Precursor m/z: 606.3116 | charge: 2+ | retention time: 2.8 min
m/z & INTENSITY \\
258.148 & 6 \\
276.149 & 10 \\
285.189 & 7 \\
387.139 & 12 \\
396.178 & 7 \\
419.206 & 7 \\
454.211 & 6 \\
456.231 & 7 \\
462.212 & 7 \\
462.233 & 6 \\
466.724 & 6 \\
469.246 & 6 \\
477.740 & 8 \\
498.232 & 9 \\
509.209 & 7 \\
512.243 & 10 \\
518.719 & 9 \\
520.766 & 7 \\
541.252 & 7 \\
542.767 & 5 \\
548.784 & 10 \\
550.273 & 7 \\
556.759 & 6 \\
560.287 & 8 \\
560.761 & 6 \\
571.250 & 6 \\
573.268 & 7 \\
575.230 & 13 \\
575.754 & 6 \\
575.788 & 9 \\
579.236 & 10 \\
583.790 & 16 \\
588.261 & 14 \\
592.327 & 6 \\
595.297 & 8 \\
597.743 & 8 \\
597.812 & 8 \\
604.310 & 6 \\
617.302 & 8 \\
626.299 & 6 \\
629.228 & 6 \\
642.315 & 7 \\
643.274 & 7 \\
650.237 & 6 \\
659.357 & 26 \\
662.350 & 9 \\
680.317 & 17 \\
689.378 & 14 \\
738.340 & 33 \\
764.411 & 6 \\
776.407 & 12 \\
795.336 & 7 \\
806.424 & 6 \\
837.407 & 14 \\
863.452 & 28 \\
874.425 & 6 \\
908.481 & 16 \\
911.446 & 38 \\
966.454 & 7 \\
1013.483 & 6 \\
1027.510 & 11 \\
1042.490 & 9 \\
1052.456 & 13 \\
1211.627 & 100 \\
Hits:
  [+57.0215]-KYSSTNVVEK, 0.40
  K[+57.0215]YSSTNVVEK, 0.15
The fragments leave the site open.
Peaks accounted for under the best match: y2-H2O at 258.148, b7²⁺ at 419.206, y6 at 689.378, b6 at 738.340, y7 at 776.407, b7 at 837.407, y8 at 863.452, precursor at 1211.627

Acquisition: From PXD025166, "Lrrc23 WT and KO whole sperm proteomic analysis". Material from Mus musculus was analysed. Sperm lysed in 6 M urea, methanol-chloroform precipitation, Rapigest, DTT reduction, iodoacetamide alkylation, in-solution trypsin digestion, C18 tip cleanup; nanoLC C18 18-min gradient on timsTOF Pro, positive mode. The sample: material: sperm; genotype: wild type; extract: urea lysate, trypsin digest. The digesting enzyme was trypsin. Instrument for these spectra: timsTOF Pro.